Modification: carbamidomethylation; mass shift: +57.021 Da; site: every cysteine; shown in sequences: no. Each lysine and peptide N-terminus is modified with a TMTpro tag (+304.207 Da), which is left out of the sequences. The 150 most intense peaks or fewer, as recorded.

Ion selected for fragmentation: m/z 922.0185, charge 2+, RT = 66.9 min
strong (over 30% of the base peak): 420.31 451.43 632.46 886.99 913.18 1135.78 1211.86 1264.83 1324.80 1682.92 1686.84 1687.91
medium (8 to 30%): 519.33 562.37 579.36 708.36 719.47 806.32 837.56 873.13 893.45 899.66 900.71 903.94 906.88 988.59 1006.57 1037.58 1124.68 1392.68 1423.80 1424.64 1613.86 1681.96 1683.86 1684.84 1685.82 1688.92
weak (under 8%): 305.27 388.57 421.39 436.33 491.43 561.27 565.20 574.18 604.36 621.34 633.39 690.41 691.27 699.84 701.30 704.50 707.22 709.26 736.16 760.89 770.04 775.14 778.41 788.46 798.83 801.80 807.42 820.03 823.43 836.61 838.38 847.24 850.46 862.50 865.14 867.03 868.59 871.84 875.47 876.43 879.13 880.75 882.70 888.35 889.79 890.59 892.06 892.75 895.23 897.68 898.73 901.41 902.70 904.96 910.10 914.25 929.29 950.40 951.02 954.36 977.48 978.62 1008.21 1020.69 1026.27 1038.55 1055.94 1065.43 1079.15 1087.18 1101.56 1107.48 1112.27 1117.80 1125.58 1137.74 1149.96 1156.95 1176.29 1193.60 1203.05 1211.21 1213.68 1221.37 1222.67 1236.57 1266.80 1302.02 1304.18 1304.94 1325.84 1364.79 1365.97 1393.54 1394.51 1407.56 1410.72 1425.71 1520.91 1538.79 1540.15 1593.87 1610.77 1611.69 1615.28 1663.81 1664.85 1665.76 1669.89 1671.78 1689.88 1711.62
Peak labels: y1+ (451.43), y2+ (579.36), y3+ (708.36), y4+ (837.56), y6+ (1037.58), y7+ (1124.68), y8+ (1211.86), y9+ (1324.80), y10+ (1423.80), b1+ (420.31), b2+ (519.33), b3+ (632.46), b4+ (719.47), b5+ (806.32), b6+ (893.45), b7+ (1006.57), b8+ (1135.78), b9+ (1264.83), b10+ (1392.68), y2-NH3+ (562.37), y3-H2O+ (690.41), y6-NH3+ (1020.69), y8-H2O+ (1193.60), b5-H2O+ (788.46), b6-H2O+ (875.47), b7-H2O+ (988.59), b8-H2O+ (1117.80), a2+ (491.43), a3+ (604.36), precursor-H2O++ (913.18), b1+ isotope (421.39), b3+ isotope (633.39), y3-H2O+ isotope (691.27), y3+ isotope (709.26), b5+ isotope (807.42), y4+ isotope (838.38), b6-H2O+ isotope (876.43), y6+ isotope (1038.55), y7+ isotope (1125.58), y9+ isotope (1325.84), b10+ isotope (1393.54), y10+ isotope (1424.64)
Match: DVLSSSLEEQK
Posterior probability: 99%
Other contenders: -
Chemical formula: C67[13C]14H137N15[15N]4O28
Monoisotopic mass: 1842.0232 Da
Explained intensity: 50%
Backbone bonds with an ion: 10 of 10
Species: Homo sapiens
Measured neutral mass: 1842.022 Da
Order not shown by the fragments: none

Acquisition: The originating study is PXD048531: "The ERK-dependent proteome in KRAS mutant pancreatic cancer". Biological source: Homo sapiens. Recorded for this sample: material: cultured cells; health: pancreatic ductal adenocarcinoma (KRAS mutant); extract: total peptides (global proteome); multiplexed conditions: SCH772984 1 uM vs vehicle (DMSO), 1 h and 24 h; fraction: 16. Cleaved with trypsin. Instrument = Orbitrap Fusion Lumos; fragmentation = CID. MS2 resolution: low (0.5 m/z tolerance).